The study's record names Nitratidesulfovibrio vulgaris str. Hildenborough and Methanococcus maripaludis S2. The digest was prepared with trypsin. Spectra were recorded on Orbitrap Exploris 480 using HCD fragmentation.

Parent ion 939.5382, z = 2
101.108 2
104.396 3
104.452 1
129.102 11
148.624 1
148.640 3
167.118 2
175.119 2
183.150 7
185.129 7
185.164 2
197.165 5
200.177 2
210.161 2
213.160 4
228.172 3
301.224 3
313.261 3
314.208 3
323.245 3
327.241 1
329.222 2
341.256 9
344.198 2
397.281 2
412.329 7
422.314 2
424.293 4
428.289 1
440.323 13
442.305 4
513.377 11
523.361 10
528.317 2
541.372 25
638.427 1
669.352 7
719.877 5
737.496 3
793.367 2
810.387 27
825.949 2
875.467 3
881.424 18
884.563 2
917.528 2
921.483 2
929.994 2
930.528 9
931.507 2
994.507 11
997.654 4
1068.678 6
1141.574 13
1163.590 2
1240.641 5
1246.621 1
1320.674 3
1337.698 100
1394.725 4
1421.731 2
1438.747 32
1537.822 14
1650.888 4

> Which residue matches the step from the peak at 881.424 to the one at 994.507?
The peaks are 113.083 apart, matching leucine or isoleucine (L/I) with residue mass 113.084.

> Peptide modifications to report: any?
Nope.

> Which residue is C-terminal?
Arginine (R)

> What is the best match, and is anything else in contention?
KVIVTPVFLAPGNHTER (high, 99%)

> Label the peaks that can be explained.
1337.698 (y12); 1438.747 (y13); 810.387 (y7); 541.372 (b5); 881.424 (y8); 1537.822 (y14); 1141.574 (y10); 440.323 (b4); 513.377 (a5); 994.507 (y9); 523.361 (b5-H2O); 930.528 (precursor-H2O++); 341.256 (b3); 669.352 (y12++); 412.329 (a4); 185.129 (int. LA); 1068.678 (b10); 719.877 (y13++); 1240.641 (y11); 997.654 (b9); 1650.888 (y15); 213.160 (int. VI); 323.245 (b3-H2O); 737.496 (b7); 313.261 (a3); 228.172 (b2); 1320.674 (y12-NH3); 314.208 (int. IVT); 175.119 (y1); 185.164 (int. VI-CO); 825.949 (y15++); 101.108 (a1); 884.563 (b8); 793.367 (y7-NH3); 200.177 (a2); 422.314 (b4-H2O); 1421.731 (y13-NH3); 344.198 (int. PVF); 210.161 (b2-H2O); 528.317 (int. PVFLA); 638.427 (b6)

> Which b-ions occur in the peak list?
b2, b3, b4, b5, b6, b7, b8, b9 and b10.

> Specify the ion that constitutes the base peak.
m/z 1337.698: y12, the last 12 residues (PVFLAPGNHTER), charge 1+.

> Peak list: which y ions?
y1, y7, y8, y9, y10, y11, y12, y13, y14 and y15.